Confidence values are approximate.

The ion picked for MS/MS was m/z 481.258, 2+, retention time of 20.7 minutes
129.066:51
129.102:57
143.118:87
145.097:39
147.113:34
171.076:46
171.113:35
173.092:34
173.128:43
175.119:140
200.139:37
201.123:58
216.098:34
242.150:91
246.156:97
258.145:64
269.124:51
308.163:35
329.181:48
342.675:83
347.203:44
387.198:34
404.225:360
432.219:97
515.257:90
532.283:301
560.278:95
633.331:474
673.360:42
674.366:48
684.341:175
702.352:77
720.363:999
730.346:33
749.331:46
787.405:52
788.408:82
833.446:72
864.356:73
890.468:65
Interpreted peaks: 175.119 y1; 246.156 y2; 347.203 y3; 404.225 y4; 532.283 y5; 633.331 y6; 720.363 y7; 833.446 y8; 890.468 y9; 129.066 b2; 242.150 b3; 329.181 b4; 387.198 y4-NH3; 515.257 y5-NH3; 308.163 y6-H2O²⁺; 702.352 y7-H2O; 143.118 internal GL-CO; 171.113 internal GL; 173.128 internal LS-CO; 201.123 internal LS; 258.145 internal GLS
Candidate peptides:
1. AGLSTQGTAR: high, 99%
PTMs: none
Elemental formula: C38H68N14O15
Monoisotopic mass: 960.4989 Da
Intensity explained: 74%
Bonds covered: 9 of 9
From protein: NAD(P) transhydrogenase, mitochondrial (NNT, Q13423)
Order not shown by the fragments: none
Looks chimeric with: ATNLQGEAR [z=2] - 173.092 b2; 432.219 y4; 560.278 y5; 673.360 y6; 787.405 y7

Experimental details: The sample was obtained from Homo sapiens. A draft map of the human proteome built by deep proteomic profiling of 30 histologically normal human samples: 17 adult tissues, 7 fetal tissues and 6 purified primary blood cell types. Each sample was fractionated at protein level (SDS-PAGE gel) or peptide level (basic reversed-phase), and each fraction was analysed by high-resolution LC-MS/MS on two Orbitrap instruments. The sample: clinical group: histologically normal; time: adult; material: heart; extract: SDS-PAGE gel protein fractionation; method: gel fractionation, LTQ Orbitrap Elite; fraction: 07. Fragmentation mode: HCD.